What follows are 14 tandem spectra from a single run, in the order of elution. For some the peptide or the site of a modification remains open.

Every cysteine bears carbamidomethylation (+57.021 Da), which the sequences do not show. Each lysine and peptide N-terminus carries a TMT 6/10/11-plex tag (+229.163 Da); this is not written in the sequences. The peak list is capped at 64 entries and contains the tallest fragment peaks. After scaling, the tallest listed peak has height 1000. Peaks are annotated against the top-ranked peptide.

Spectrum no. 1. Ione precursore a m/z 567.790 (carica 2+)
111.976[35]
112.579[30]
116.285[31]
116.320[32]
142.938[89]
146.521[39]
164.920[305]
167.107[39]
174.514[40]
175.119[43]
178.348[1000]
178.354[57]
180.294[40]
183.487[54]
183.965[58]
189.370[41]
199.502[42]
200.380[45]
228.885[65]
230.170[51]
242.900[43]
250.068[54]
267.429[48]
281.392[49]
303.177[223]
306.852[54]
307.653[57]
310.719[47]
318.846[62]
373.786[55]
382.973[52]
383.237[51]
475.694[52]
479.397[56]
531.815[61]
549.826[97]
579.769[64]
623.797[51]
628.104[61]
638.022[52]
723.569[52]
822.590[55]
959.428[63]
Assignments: no ion series assigned
Putative peptide: unassigned

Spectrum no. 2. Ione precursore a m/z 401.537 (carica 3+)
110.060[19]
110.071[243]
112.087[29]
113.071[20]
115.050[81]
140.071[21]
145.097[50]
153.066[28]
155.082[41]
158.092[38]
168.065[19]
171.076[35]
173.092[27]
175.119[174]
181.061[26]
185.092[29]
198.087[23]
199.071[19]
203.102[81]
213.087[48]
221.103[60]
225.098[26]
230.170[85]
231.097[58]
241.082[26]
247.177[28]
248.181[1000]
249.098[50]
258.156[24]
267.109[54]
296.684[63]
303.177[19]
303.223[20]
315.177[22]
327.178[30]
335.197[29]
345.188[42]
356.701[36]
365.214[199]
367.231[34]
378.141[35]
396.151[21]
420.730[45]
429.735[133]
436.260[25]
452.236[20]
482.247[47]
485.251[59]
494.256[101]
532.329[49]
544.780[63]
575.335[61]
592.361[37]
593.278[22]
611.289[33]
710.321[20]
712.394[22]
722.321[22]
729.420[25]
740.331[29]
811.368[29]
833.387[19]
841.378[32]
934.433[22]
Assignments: no ion series assigned
Putative peptide: unassigned

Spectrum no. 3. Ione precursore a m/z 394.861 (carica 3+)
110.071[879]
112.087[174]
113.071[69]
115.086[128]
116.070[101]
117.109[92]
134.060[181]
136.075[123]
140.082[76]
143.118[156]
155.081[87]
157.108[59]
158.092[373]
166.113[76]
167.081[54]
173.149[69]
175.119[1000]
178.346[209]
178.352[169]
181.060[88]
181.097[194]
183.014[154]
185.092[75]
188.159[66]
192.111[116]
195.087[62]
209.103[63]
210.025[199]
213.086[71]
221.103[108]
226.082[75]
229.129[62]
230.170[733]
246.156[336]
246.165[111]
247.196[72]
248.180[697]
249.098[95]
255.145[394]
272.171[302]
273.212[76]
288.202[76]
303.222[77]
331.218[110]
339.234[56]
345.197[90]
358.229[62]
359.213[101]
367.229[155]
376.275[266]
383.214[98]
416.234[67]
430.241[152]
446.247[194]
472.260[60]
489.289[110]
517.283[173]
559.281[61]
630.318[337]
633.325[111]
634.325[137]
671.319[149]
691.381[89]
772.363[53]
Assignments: no ion series assigned
Putative peptide: not identified

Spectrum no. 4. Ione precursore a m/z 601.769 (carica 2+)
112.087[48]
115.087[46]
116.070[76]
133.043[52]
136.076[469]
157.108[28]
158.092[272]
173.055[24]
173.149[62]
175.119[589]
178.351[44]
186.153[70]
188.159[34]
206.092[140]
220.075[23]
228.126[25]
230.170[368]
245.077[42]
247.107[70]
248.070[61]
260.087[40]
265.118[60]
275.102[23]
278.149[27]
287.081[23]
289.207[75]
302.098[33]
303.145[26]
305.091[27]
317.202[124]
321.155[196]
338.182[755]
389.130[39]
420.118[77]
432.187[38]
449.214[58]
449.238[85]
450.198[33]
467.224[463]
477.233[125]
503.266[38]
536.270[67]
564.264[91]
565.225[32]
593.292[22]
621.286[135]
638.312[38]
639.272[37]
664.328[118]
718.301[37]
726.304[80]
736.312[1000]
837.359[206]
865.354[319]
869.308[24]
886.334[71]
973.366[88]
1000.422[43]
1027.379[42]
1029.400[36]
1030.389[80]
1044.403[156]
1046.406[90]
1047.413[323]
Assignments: 175.119 is y(1) | 338.182 is y(2) | 467.224 is y(3) | 726.304 is y(6) | 477.233 is b(2) | 621.286 is b(4) | 736.312 is b(5) | 865.354 is b(6) | 157.108 is y(1)-H2O | 158.092 is y(1)-NH3 | 321.155 is y(2)-NH3 | 449.214 is y(3)-H2O | 450.198 is y(3)-NH3 | 565.225 is y(4)-NH3 | 718.301 is b(5)-H2O | 449.238 is a(2) | 593.292 is a(4) | 837.359 is a(6) | 245.077 is int DE | 260.087 is int GSD | 389.130 is int GSDE | 112.087 is Imm-R-NH3 | 133.043 is Imm-C(cam) | 136.076 is Imm-Y | 230.170 is intact tag
Putative peptide: CSGSDEYR
Confidence: tentative, 45%
Other candidates: anything else, tentative, 55%

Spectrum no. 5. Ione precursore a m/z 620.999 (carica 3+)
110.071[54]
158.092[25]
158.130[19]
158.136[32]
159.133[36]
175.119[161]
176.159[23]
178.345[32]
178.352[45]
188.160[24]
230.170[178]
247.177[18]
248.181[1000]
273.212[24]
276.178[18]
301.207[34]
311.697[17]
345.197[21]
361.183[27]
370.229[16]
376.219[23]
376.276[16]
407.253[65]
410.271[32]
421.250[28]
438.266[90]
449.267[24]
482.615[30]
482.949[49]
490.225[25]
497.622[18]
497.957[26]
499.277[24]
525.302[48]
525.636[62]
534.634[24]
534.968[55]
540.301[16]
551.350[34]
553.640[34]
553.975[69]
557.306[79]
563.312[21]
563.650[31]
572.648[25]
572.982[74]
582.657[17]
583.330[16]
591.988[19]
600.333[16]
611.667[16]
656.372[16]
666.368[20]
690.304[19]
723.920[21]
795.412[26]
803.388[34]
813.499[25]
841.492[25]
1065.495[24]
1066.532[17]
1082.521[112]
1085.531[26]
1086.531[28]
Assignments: no ion series assigned
Putative peptide: not identified

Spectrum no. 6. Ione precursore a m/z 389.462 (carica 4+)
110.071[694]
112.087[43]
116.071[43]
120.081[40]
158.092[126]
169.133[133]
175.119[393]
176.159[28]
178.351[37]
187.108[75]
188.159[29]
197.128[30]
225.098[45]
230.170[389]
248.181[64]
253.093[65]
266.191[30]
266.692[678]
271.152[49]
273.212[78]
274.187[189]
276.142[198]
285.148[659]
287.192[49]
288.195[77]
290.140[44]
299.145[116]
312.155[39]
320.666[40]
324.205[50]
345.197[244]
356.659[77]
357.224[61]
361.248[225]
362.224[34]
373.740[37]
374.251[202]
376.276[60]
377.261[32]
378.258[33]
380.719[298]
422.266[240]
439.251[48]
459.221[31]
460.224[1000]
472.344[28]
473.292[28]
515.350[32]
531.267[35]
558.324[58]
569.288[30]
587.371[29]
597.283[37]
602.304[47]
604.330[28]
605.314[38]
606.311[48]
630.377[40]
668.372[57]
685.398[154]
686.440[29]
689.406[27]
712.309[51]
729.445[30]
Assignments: no ion series assigned
Putative peptide: none found

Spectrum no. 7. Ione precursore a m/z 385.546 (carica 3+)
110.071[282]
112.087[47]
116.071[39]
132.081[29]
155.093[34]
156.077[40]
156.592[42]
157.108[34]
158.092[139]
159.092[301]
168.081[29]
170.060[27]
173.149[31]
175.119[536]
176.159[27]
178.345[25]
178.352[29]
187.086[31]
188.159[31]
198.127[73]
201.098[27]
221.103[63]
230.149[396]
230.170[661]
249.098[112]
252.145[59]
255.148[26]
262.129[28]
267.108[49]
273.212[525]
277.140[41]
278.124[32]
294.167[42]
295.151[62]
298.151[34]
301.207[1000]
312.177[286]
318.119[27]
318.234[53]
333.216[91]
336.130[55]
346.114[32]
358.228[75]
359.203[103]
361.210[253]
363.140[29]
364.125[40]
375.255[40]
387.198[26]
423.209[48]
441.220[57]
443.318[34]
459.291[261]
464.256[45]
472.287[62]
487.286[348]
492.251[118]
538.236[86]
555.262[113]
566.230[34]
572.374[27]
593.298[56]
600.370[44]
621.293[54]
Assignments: 175.119 is y(1) | 312.177 is y(2) | 156.592 is y(2)^2+ | 441.220 is y(3) | 555.262 is y(4) | 301.207 is b(1) | 487.286 is b(2) | 600.370 is b(3) | 157.108 is y(1)-H2O | 158.092 is y(1)-NH3 | 294.167 is y(2)-H2O | 295.151 is y(2)-NH3 | 423.209 is y(3)-H2O | 538.236 is y(4)-NH3 | 273.212 is a(1) | 459.291 is a(2) | 572.374 is a(3) | 249.098 is int EH-H2O | 267.108 is int EH | 110.071 is Imm-H | 112.087 is Imm-R-NH3 | 159.092 is Imm-W | 230.170 is intact tag
Putative peptide: AWLNEHR
Confidence: good, 90%

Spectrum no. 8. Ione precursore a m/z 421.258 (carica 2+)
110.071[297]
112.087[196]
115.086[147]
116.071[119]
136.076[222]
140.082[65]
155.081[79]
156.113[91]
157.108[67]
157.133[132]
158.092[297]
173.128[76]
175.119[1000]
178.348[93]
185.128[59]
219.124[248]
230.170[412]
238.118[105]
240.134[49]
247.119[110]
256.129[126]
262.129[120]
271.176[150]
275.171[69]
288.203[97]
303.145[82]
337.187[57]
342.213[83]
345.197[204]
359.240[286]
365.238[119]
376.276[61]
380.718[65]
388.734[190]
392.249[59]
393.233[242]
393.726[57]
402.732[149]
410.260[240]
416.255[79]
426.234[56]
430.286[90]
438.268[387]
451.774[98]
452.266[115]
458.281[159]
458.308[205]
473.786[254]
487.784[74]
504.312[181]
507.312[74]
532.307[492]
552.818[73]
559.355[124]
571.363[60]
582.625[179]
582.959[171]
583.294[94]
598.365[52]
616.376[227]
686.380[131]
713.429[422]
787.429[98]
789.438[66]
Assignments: no ion series assigned
Putative peptide: unassigned
Part of the spectrum fits: YRPGTVALR/3 at m/z 421.26, with 175.119 is y(1) | 288.203 is y(2) | 359.240 is y(3) | 458.308 is y(4) | 559.355 is y(5) | 616.376 is y(6) | 713.429 is y(7)

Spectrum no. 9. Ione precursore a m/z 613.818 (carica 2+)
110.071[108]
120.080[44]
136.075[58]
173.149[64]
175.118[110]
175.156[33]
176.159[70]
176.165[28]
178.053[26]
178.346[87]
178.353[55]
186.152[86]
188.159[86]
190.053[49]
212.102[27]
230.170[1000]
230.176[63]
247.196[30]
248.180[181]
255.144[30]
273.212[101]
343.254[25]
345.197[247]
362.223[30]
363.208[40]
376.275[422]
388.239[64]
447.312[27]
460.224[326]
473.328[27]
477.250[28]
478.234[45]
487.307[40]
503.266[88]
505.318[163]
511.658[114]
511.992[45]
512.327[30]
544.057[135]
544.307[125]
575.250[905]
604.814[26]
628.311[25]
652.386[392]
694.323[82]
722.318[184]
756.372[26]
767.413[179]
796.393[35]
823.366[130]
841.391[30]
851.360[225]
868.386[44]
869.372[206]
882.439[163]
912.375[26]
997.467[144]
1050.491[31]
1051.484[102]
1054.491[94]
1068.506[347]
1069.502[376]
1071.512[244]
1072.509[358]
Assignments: no ion series assigned
Putative peptide: none found

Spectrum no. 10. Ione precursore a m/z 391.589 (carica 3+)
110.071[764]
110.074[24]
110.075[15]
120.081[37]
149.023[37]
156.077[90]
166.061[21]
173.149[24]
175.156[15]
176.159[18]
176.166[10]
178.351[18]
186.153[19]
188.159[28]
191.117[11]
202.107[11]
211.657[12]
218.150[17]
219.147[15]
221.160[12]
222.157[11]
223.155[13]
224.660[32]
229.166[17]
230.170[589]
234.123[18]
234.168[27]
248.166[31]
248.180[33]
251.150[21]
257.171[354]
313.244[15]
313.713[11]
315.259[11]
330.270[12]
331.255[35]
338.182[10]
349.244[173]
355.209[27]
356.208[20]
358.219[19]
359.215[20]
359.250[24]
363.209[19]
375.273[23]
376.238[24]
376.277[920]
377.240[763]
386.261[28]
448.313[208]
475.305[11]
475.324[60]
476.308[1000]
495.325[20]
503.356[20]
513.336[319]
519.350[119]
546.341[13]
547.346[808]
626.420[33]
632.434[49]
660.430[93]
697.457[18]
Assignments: no ion series assigned
Putative peptide: no confident match

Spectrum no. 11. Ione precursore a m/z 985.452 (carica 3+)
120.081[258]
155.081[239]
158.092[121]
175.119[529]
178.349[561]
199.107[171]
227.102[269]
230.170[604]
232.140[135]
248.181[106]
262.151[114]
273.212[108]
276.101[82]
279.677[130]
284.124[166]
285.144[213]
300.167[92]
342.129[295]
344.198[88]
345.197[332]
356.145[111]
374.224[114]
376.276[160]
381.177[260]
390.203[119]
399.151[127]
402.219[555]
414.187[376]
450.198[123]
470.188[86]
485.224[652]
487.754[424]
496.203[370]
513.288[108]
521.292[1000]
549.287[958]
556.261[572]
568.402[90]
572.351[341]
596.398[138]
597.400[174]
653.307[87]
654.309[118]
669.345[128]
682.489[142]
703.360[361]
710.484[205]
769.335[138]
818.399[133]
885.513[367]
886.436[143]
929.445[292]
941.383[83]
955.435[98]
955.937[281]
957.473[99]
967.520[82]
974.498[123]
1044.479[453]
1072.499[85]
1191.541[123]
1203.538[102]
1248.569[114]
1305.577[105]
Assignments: no ion series assigned
Putative peptide: none found

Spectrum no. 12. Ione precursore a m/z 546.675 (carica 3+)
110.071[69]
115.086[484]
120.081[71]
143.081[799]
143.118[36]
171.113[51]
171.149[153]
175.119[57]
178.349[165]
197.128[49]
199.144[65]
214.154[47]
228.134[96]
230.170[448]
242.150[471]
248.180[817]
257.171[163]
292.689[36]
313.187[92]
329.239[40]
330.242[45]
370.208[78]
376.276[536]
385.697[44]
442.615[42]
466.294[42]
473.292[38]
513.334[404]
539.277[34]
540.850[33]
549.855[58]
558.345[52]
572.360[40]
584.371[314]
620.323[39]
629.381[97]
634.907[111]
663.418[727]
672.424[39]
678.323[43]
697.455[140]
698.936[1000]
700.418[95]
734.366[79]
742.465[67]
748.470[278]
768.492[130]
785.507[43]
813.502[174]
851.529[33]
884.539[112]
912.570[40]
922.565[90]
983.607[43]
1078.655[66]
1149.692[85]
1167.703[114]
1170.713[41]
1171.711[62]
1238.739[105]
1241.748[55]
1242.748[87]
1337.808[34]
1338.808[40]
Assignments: no ion series assigned
Putative peptide: unidentified

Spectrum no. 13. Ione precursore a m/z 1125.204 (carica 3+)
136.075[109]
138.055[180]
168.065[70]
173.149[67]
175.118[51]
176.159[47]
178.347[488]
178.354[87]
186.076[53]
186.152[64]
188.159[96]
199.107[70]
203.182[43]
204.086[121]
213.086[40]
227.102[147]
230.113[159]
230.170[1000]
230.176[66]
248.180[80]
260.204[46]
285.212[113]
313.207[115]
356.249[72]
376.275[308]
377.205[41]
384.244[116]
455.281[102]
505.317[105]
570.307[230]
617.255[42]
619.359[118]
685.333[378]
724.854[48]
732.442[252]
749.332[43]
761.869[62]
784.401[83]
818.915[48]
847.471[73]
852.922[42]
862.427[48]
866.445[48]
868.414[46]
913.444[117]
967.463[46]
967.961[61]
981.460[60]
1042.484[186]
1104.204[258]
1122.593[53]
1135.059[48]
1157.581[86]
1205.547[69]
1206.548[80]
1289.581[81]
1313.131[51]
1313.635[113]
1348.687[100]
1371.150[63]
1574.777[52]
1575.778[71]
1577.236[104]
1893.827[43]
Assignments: no ion series assigned
Putative peptide: unknown
Part of the spectrum fits: M[Oxidation]AADDVEEYMIERPEPEFQDLNEK/3 at m/z 1124.87, with 376.275 is y(1) | 505.317 is y(2) | 619.359 is y(3) | 732.442 is y(4) | 749.332 is b(5) | 847.471 is y(5) | 1122.593 is y(7) | 1348.687 is y(9)

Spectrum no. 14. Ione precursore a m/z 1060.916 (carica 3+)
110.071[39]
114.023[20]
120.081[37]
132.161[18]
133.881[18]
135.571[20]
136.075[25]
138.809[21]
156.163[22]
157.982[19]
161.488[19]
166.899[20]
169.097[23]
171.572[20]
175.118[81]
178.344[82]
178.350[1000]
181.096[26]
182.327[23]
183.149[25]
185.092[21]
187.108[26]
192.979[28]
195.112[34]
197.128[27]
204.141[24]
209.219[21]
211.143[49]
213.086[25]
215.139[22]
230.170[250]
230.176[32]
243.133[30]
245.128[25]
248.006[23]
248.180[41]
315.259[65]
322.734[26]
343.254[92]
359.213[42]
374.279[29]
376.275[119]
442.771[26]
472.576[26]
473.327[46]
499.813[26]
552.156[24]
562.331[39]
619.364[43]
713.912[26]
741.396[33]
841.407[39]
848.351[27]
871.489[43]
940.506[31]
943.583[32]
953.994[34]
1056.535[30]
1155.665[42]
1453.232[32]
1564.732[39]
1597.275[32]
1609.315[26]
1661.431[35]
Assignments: no ion series assigned
Putative peptide: no confident match

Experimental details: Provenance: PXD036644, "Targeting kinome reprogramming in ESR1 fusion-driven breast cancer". Species in the dataset: Homo sapiens and Mus musculus. Experimental condition: material: patient-derived xenograft tumor; clinical group: ER-positive breast cancer; fraction: 05. Proteolytic enzyme: trypsin. Note that the data were acquired on LTQ Orbitrap with HCD fragmentation.